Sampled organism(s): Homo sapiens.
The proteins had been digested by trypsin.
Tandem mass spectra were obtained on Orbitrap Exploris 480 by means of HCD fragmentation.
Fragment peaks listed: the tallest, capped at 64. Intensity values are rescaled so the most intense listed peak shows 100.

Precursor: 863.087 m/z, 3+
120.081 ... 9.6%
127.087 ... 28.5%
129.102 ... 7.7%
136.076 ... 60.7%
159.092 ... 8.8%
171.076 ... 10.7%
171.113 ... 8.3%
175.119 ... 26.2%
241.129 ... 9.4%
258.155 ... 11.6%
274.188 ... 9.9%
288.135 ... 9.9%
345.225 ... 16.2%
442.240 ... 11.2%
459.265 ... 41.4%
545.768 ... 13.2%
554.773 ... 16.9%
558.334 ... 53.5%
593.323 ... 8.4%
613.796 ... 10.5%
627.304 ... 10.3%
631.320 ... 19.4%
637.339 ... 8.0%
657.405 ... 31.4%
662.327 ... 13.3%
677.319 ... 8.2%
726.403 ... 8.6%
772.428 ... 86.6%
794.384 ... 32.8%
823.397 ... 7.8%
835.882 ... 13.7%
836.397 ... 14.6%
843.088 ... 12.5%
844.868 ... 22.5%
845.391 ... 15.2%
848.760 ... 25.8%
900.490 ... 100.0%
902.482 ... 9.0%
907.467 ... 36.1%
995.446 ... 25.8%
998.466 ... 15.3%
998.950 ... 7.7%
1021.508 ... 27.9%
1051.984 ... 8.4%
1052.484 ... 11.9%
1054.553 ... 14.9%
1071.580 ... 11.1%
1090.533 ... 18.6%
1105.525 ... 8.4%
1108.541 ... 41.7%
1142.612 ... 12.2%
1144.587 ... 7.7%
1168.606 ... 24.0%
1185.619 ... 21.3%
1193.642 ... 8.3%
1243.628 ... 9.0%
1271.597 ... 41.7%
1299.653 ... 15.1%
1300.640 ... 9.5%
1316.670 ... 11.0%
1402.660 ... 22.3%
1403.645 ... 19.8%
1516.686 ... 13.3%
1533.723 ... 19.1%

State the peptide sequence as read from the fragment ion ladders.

Precursor at m/z 863.087 and 3+, hence neutral mass 2586.239 Da.

y series (read from the C-terminus; start 19.018, water plus a proton):
y1 175.119: +156.101 = R
y2 274.188: +99.069 = V
y3 345.225: +71.037 = A
y4 459.265: +114.040 = N
y5 558.334: +99.069 = V
y6 657.405: +99.071 = V
y7 772.428: +115.023 = D
y8 900.490: +128.062 = Q
y9 1071.580: +171.090 = K(+43.01)
y10 1185.619: +114.039 = N
y11 1316.670: +131.051 = M
MH+ minus the last y ion: 1270.58 = an unassigned stretch

The b-ion series, read from the N-terminus, with a start of 1.007 (one proton):
b2 258.155: +257.148 = a mass that would fit E + K, or R + T
b(n) 631.320: +373.165 = an unassigned stretch
b(n) 794.384: +163.064 = Y
b(n) 907.467: +113.083 = L/I
b(n) 1021.508: +114.041 = N
b(n) 1108.541: +87.033 = S
b(n) 1271.597: +163.056 = Y
b(n) 1516.686: +245.089 = a mass that would fit M + N

Together the steps give [257.148 Da][373.165 Da]YLNSYMNK[Carbamyl]QDVVNAVR, with each open stretch written as its mass. Read L as L or I.

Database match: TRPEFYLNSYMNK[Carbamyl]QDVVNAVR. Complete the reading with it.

The gap of 257.148 is TR, calculated 257.149.
The gap of 373.165 is PEF, calculated 373.164.
Peptide mass: 2586.265 Da (calculated).

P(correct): 0.90
Assignments: 900.490 [y8], 772.428 [y7], 136.076 [Imm-Y], 558.334 [y5], 1108.541 [b9], 1271.597 [b10], 459.265 [y4], 907.467 [b7], 794.384 [b6], 657.405 [y6], 1021.508 [b8], 175.119 [y1], 1168.606 [y10-NH3], 1402.660 [b11], 1185.619 [y10], 631.320 [b5], 1090.533 [b9-H2O], 554.773 [b9^2], 345.225 [y3], 1299.653 [y11-NH3], 1054.553 [y9-NH3], 835.882 [b13-NH3^2], 1516.686 [b12], 545.768 [b9-H2O^2], 258.155 [b2], 442.240 [y4-NH3], 1071.580 [y9], 1316.670 [y11], 627.304 [b10-H2O^2], 274.188 [y2], 120.081 [Imm-F], 241.129 [b2-NH3], 1243.628 [y20^2], 593.323 [y10^2], 171.113 [internal AV]